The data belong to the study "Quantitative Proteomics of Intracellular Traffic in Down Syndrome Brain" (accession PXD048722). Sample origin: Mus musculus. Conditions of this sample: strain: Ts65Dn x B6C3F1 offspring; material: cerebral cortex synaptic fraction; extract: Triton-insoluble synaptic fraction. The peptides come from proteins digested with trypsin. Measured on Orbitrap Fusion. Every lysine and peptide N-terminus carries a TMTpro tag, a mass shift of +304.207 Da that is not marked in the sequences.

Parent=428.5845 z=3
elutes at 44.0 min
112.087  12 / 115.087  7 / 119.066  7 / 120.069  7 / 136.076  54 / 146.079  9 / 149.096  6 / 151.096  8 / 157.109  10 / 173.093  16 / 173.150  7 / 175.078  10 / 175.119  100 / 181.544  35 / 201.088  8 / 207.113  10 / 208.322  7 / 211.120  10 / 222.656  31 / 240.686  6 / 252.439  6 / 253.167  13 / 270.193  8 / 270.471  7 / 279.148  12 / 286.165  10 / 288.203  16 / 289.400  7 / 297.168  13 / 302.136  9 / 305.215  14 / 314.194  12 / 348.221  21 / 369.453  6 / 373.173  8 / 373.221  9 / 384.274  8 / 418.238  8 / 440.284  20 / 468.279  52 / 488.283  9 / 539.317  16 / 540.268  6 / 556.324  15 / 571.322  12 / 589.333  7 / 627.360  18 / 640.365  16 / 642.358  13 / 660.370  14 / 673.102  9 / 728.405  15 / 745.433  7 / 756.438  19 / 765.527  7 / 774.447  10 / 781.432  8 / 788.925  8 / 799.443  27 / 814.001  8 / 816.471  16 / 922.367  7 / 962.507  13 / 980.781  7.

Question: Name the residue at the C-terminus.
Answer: Residue: arginine (R).

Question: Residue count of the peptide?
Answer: 8 residues long.

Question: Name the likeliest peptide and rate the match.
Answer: YATAEIRR
Assignment confidence: 95%

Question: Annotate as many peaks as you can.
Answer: 112.087 [immonium R-NH3], 136.076 [immonium Y], 157.109 [y(1)-H2O], 173.093 [internal AT], 175.119 [y(1)], 201.088 [internal AE], 222.656 [y(3)++], 270.193 [internal IR], 302.136 [internal TAE], 305.215 [intact tag], 314.194 [y(2)-NH3], 373.173 [internal ATAE], 373.221 [y(6)++], 440.284 [a(1)], 468.279 [b(1)], 539.317 [b(2)], 556.324 [y(4)-NH3], 627.360 [y(5)-NH3], 640.365 [b(3)], 728.405 [y(6)-NH3], 745.433 [y(6)], 799.443 [y(7)-NH3], 816.471 [y(7)]

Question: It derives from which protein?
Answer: Ganglioside-induced differentiation-associated protein 1-like 1 (Gdap1l1, Q8VE33), residues 179 to 186.

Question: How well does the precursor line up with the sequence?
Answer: m/z calculated: 428.5846. Resulting error: -0.1 ppm.

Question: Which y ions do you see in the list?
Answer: y1, y3, y6 and y7.